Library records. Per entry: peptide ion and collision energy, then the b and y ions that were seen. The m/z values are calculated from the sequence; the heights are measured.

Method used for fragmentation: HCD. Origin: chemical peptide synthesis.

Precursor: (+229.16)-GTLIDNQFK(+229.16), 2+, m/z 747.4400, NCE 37
287.192 26 <b1>
376.276 68 <y1>
388.239 59 <b2>
501.323 77 <b3>
523.344 45 <y2>
614.407 40 <b4>
651.403 18 <y3>
729.434 100 <b5>
765.446 70 <y4>
843.477 22 <b6>
880.473 35 <y5>
971.536 22 <b7>
993.557 17 <y6>
1106.641 7 <y7>
1118.604 10 <b8>
1207.688 4 <y8>

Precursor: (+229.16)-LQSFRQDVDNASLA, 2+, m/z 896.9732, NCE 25
203.139 3 <y2>
290.171 2 <y3>
343.254 12 <b1>
471.313 8 <b2>
475.251 2 <y5>
552.804 24 <b7++>
602.338 9 <b8++>
659.851 96 <b9++>
689.346 4 <y7>
705.413 2 <b4>
716.873 15 <b10++>
752.391 42 <b11++>
795.907 75 <b12++>
852.449 100 <b13++>
1088.533 2 <y10>
1104.600 5 <b7>
1318.695 5 <b9>
1432.738 3 <b10>
1450.692 6 <y13>
1503.775 2 <b11>

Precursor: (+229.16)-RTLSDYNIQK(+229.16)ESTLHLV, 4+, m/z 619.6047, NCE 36
118.086 1 <y1>
193.639 3 <b1++>
231.170 23 <y2>
244.163 3 <b2++>
368.229 15 <y3>
401.735 63 <b5++>
483.266 8 <b6++>
540.288 52 <b7++>
559.994 23 <b10+++>
578.350 3 <y8++>
596.830 23 <b8++>
603.009 35 <b11+++>
626.005 11 <y14+++>
632.019 48 <b12+++>
660.859 13 <b9++>
665.702 100 <b13+++>
697.383 37 <y16+++>
703.397 62 <b14+++>
749.083 7 <b15+++>
802.462 8 <b5>
904.009 4 <b11++>
947.525 6 <b12++>
998.049 20 <b13++>
1054.591 8 <b14++>
1079.568 6 <b7>

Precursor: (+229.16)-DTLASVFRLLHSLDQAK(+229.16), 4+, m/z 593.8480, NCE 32
224.160 2 <y2++>
288.189 1 <y3++>
345.197 3 <b1>
376.276 51 <y1>
446.245 7 <b2>
447.313 57 <y2>
494.959 26 <b11+++>
514.290 5 <y7++>
523.970 32 <b12+++>
552.665 5 <y12+++>
559.329 13 <b3>
560.322 13 <b8++>
561.665 4 <b13+++>
575.371 42 <y3>
600.007 45 <b14+++>
616.864 21 <b9++>
630.366 8 <b4>
642.693 10 <b15+++>
666.372 2 <b16+++>
673.406 100 <b10++>
690.398 58 <y4>
717.398 8 <b5>
741.935 44 <b11++>
778.959 3 <y11++>
785.451 21 <b12++>
803.482 10 <y5>
816.466 3 <b6>
828.493 3 <y12++>
841.993 2 <b13++>
872.009 2 <y13++>
890.514 8 <y6>
899.507 21 <b14++>